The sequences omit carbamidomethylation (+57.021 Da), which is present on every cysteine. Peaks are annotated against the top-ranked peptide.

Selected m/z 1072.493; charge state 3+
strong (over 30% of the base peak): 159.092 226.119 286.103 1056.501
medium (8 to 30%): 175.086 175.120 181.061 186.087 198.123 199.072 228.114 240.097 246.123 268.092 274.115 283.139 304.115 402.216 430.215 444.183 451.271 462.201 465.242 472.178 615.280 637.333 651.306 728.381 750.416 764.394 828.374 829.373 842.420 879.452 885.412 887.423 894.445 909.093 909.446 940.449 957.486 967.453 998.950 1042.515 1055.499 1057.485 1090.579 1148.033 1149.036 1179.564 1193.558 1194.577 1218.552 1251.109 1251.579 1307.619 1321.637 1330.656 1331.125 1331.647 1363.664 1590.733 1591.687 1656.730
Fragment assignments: y1 175.120 | y3 451.271 | y5 637.333 | y6 750.416 | y7 879.452 | y8 1042.515 | y9 1179.564 | y10 1307.619 | y13 1656.730 | y14^2 885.412 | y17^2 1056.501 | y19^2 1149.036 | y21^2 1251.109 | y23^2 1363.664 | b3 304.115 | y15-H2O^2 940.449 | b2-H2O 199.072 | b3-H2O 286.103 | b4-H2O 472.178 | internal QG 186.087 | internal PQ-CO 198.123 | internal PQ 226.119 | internal PQG 283.139 | internal QLGM[Dioxidation] 462.201 | W immonium 159.092
Candidate sequences: {"ESSWPQGFGQLTQLGM[Dioxidation]EQHYELGEYIR": "85%"}
Theoretical neutral mass: 3214.4666 Da
Backbone bonds with an ion: 15 of 26
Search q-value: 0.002
Source protein: Prostatic acid phosphatase (ACP3, P15309)
Protein positions: 60-86
Neutral mass: 3214.457 Da

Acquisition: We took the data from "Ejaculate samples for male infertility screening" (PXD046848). The sample is from Homo sapiens. Ejaculate split; centrifugation separated seminal plasma and PBS-washed spermatozoa. SDS lysis, 1D-gel concentration, in-gel trypsin digestion. Nano-LC (Ultimate 3000) on a Q Exactive HF Orbitrap, label-free shotgun. Experimental condition: material: whole ejaculate; clinical group: healthy normozoospermic fertile. The peptides come from proteins digested with trypsin. The spectra were recorded on Q Exactive HF.